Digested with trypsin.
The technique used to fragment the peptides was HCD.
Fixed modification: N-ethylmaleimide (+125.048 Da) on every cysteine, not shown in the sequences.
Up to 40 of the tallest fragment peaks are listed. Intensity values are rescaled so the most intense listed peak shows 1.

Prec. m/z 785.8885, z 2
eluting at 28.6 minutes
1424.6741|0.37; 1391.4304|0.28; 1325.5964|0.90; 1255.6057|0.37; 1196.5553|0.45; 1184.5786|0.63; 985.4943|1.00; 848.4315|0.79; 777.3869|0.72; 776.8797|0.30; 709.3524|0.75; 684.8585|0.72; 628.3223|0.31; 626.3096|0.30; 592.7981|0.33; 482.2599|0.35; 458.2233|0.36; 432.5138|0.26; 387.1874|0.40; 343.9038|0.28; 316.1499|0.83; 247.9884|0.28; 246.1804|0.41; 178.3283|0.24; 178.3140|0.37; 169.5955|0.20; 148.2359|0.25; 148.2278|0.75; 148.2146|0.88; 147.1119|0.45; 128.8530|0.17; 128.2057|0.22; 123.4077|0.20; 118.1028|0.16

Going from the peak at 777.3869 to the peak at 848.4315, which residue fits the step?
It works out to 71.0446, which fits alanine (A) (residue mass 71.0371).

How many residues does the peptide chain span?
15 residues.

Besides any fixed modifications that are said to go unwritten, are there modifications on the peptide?
Nope.

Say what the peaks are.
985.4943 y9
1325.5964 b13
316.1499 b3
848.4315 y8
684.8585 y13++
777.3869 y7
1184.5786 y11
147.1119 y1
1196.5553 b12
246.1804 y2
387.1874 b4
1424.6741 b14
458.2233 b5
592.7981 y11++
628.3223 y12++
776.8797 precursor-H2O++

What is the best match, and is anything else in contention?
SDLAAQHASTVDEVK [0.99]

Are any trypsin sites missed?
Zero.

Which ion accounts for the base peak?
m/z 985.4943, ion y9, the last 9 residues (HASTVDEVK), charge 1+.

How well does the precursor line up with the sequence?
Calculated m/z: 785.8890; error: -0.6 ppm.